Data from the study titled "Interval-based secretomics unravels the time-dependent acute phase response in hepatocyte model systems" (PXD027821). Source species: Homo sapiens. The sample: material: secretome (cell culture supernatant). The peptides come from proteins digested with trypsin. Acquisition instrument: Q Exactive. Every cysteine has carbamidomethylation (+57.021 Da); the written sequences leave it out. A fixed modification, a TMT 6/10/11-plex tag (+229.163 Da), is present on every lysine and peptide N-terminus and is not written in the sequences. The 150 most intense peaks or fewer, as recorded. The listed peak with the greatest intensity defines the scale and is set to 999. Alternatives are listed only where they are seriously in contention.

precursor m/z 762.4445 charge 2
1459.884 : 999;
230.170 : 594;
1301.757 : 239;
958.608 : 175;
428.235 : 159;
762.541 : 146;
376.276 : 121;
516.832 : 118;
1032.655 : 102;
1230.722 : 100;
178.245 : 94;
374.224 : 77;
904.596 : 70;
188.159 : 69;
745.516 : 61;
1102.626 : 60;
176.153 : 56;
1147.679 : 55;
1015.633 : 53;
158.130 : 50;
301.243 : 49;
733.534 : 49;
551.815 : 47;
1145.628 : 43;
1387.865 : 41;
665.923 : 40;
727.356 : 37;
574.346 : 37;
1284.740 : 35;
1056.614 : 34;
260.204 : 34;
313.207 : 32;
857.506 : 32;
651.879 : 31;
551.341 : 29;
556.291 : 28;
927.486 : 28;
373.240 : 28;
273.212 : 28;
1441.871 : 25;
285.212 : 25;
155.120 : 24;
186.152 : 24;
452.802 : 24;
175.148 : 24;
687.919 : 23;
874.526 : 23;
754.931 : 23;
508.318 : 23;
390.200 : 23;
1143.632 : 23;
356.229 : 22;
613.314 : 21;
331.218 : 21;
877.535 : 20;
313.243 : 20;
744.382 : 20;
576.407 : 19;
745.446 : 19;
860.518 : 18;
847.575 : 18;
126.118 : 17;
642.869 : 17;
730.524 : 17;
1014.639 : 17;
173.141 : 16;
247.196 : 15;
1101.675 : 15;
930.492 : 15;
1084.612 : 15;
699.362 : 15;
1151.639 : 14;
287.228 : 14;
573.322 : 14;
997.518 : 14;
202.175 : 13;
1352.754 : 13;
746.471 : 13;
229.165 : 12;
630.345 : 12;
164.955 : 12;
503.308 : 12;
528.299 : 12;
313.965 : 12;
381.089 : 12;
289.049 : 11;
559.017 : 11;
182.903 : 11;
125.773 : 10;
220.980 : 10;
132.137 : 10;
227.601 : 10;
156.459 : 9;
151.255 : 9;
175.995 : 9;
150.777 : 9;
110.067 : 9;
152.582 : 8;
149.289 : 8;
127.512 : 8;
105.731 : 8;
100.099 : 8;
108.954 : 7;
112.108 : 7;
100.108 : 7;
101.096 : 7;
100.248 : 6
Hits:
- M(ox)DQGNKK - probable
Modifications: oxidation on M1; Calculated mass: 1522.8746 Da; Intensity explained: 30%; Backbone bonds with an ion: 6 of 6; Protein match: Protein Red (IK, Q13123); Protein positions: 469-475; Taxon: Homo sapiens; Neutral mass: 1522.874 Da; Order taken from the database: none
Matched peaks: y1 = 376.276; y2 = 733.534; y3 = 847.575; y4 = 904.596; y4^2+ = 452.802; y5 = 1032.655; y5^2+ = 516.832; y6 = 1147.679; y6^2+ = 574.346; y5-NH3 = 1015.633; y5-NH3^2+ = 508.318; b2-CH4SO = 428.235; b3-CH4SO = 556.291; b4-CH4SO = 613.314; b5-CH4SO = 727.356; b6-CH4SO = 1084.612; whole tag = 230.170; reporter ion = 126.118